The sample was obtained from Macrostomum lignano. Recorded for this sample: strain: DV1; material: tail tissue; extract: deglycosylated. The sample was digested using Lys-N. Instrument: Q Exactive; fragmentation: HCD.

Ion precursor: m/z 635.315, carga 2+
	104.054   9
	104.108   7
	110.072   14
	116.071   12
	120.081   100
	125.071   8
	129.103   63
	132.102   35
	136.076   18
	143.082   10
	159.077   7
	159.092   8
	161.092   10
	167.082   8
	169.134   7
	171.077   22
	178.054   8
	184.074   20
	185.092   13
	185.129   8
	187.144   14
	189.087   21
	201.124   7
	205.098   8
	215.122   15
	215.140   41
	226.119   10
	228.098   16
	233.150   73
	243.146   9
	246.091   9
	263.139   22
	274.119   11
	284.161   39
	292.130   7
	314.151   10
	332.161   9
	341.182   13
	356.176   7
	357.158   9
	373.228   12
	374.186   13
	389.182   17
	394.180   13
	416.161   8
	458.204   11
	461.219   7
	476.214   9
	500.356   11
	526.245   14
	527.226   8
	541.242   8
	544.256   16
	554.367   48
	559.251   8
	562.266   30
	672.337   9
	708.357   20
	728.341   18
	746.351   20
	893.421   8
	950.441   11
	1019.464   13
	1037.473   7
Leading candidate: KNMSTPSFGSTL
Reliability: confident, 99%
Competing matches: none in contention
Modified residues: none
Molecular formula: C54H88N14O19S
Backbone bonds with an ion: 9 of 11
Observed mass: 1268.615 Da
Residues the ladder does not order: K1-N2, P6-S7
Explained peaks: 120.081 (imm F), 233.150 (y2), 215.140 (y2-H2O), 132.102 (y1), 562.266 (b5), 171.077 (int ST-H2O), 189.087 (int ST), 746.351 (b7), 708.357 (y7), 728.341 (b7-H2O), 389.182 (int PSFG), 544.256 (b5-H2O), 1019.464 (b10-H2O), 185.092 (int PS), 374.186 (b3), 274.119 (int SFG-H2O), 950.441 (b9), 314.151 (int PSF-H2O), 226.119 (b2-NH3), 161.092 (int ST-CO), 104.054 (imm M), 243.146 (b2), 246.091 (int NM), 357.158 (b3-NH3), 476.214 (int PSFGS), 332.161 (int PSF), 205.098 (int FG), 167.082 (int PS-H2O), 893.421 (b8), 356.176 (b3-H2O), 292.130 (int SFG), 461.219 (b4), 1037.473 (b10)